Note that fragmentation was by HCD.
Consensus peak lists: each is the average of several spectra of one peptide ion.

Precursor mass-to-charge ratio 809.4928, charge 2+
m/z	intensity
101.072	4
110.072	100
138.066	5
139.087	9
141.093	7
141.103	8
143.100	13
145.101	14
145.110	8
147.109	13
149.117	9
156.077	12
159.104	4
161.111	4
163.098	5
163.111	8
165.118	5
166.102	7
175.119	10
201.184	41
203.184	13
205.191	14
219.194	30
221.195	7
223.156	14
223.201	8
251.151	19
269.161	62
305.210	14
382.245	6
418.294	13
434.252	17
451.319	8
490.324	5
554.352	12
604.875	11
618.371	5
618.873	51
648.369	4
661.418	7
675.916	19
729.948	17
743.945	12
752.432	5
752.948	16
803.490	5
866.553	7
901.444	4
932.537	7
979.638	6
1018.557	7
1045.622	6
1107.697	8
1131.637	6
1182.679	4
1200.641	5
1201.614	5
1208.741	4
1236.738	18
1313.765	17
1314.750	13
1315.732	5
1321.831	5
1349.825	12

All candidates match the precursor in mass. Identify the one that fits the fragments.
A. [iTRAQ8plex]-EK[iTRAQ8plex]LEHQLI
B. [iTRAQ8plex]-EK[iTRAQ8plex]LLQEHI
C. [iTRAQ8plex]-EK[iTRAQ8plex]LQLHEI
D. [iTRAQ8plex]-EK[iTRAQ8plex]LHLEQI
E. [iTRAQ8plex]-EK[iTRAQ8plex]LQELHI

Choice E ([iTRAQ8plex]-EK[iTRAQ8plex]LQELHI).

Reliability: 99%
Annotated peaks: 269.16 = y2, 382.25 = y3, 752.43 = y6, 434.25 = b1, 866.55 = b2, 979.64 = b3, 1107.70 = b4, 554.35 = b4(2+), 1236.74 = b5, 618.87 = b5(2+), 1349.83 = b6, 743.95 = b7(2+), 251.15 = y2-18, 1208.74 = a5, 1321.83 = a6, 803.49 = int(K[iTRAQ8plex]LQE), 101.07 = Imm-Q, 110.07 = Imm-H, 305.21 = intact tag